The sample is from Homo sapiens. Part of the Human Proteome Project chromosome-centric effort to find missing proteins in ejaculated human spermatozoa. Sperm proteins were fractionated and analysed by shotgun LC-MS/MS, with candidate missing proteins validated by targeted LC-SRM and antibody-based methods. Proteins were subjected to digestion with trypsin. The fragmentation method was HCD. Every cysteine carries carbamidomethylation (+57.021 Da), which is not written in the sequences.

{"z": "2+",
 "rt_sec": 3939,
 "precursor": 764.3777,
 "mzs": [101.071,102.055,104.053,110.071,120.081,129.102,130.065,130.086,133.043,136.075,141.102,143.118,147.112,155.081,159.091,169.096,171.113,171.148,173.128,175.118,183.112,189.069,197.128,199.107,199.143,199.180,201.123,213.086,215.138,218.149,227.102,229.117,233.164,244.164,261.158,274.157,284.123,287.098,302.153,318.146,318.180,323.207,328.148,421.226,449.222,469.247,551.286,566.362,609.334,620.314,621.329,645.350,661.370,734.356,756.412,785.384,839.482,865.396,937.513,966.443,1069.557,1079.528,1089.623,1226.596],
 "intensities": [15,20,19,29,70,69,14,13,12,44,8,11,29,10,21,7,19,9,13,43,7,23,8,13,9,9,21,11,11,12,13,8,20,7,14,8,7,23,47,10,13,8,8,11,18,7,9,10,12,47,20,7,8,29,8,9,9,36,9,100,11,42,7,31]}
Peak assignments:
175.118 → y1 +R
620.314 → y6
734.356 → y7 +N
865.396 → y8 +M
966.443 → y9 +T
1079.528 → y10 +I
1226.596 → y11 +F
189.069 → b2 +MG
302.153 → b3 +I
449.222 → b4 +F
274.157 → a3
421.226 → a4
143.118 → internal GI-CO
155.081 → internal PG
171.113 → internal GI
197.128 → internal IT-H2O
215.138 → internal IT
233.164 → internal IF-CO
261.158 → internal IF
318.146 → internal PGY
318.180 → internal GIF
104.053 → imm(M)
120.081 → imm(F)
136.075 → imm(Y)
Top hit: MGIFITMNPGYAGR
Certainty: 99%
Alternative assignments: n/a
Molecular formula: C68H106N18O18S2; Share of listed intensity explained: 56%; Bonds covered: 8 of 13; Residues the ladder does not order: M1-G2, P9-G13